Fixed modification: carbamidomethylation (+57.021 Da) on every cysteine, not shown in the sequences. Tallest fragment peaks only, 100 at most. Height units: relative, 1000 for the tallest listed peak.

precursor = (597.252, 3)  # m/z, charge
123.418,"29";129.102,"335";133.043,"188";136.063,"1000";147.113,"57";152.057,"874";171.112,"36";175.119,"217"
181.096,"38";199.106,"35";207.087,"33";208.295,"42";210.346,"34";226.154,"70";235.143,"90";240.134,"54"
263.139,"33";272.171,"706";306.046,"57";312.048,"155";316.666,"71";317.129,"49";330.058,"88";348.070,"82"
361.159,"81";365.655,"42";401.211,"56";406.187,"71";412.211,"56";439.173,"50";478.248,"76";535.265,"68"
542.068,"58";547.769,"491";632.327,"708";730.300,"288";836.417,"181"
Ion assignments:
ion	m/z
Imm-C(cam)	133.04
y1	175.12
b2	226.15
y2	272.17
y6-H3PO4++	316.67
y5++	317.13
y6++	365.66
b7-H2O++	406.19
y3	439.17
y4-H3PO4	478.25
y6-H3PO4	632.33
y6	730.30
b8-CH4SO	836.42
Call: KPEEM[Oxidation]PTACPGHS[Phospho]PR (confident)
Mods: oxidation on M5 and phosphorylation on S13
Theoretical neutral mass: 1788.7325 Da
Explained intensity: 41%
Cleavages seen: 6 of 14
Protein: SWI/SNF-related matrix-associated actin-dependent regulator of chromatin subfamily A-like protein 1 (SMARCAL1, Q9NZC9)
Species: Homo sapiens
Observed mass: 1788.734 Da

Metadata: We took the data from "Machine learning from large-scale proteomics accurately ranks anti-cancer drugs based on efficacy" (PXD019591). The biological source of the sample is Homo sapiens. Urea lysis, trypsin digestion, Oasis HLB desalting, TiO2 phosphopeptide enrichment; LC-MS/MS on Dionex UltiMate 3000 with Q Exactive Plus, 60 min gradient, data-dependent HCD acquisition. Recorded for this sample: material: cancer cell line. Digestion enzyme: trypsin. Spectra were acquired on Q Exactive Plus.